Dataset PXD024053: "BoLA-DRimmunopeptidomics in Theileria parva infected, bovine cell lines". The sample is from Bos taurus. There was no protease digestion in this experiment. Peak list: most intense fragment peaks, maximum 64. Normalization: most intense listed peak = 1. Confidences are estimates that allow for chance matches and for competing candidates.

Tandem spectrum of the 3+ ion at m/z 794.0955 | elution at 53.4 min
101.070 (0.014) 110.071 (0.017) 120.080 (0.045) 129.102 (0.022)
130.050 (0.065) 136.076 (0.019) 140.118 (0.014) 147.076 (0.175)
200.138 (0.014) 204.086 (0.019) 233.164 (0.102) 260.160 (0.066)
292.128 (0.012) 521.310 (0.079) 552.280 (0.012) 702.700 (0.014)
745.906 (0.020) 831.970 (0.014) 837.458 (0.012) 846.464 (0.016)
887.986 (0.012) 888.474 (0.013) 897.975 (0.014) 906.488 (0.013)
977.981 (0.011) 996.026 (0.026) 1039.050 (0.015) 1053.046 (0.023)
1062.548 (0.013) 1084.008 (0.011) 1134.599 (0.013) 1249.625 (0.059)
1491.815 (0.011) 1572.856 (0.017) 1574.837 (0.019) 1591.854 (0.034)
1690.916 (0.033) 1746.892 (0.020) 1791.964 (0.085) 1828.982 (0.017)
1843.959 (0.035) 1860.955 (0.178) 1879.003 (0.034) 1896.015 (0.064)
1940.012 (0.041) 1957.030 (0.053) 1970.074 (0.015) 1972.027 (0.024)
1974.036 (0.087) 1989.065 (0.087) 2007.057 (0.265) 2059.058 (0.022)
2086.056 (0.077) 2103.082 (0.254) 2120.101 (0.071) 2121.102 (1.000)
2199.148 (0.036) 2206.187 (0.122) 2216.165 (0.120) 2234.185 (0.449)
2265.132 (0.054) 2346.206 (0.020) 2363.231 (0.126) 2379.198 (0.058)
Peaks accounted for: 147.076 = y1, 260.160 = y2, 1572.856 = y14, 1828.982 = y16, 1957.030 = y17, 2120.101 = y18, 552.280 = b4, 1134.599 = b9, 1249.625 = b10, 745.906 = b12^2, 1591.854 = b13, 1690.916 = b14, 1791.964 = b15, 1879.003 = b16, 2007.057 = b17, 2121.102 = b18, 2234.185 = b19, 130.050 = y1-NH3, 906.488 = y16-NH3^2, 1940.012 = y17-NH3, 1574.837 = b13-NH3, 837.458 = b14-NH3^2, 1989.065 = b17-H2O, 2103.082 = b18-H2O, 2216.165 = b19-H2O, 233.164 = a2, 2206.187 = a19, 292.128 = internal-YQ, 101.070 = Q immonium, 120.080 = F immonium, 136.076 = Y immonium
Top candidate: FLYQQQGRLDKLTVTSQNLQ
ID confidence: near certain, 99%
Not ruled out: none
Mods: none | Calculated mass: 2379.2547 Da | Error: +4.2 ppm | Share of listed intensity explained: 74% | Bonds covered: 14 of 19 | Residues whose order the peaks leave open: F1-L2, G7-L9, K11-L12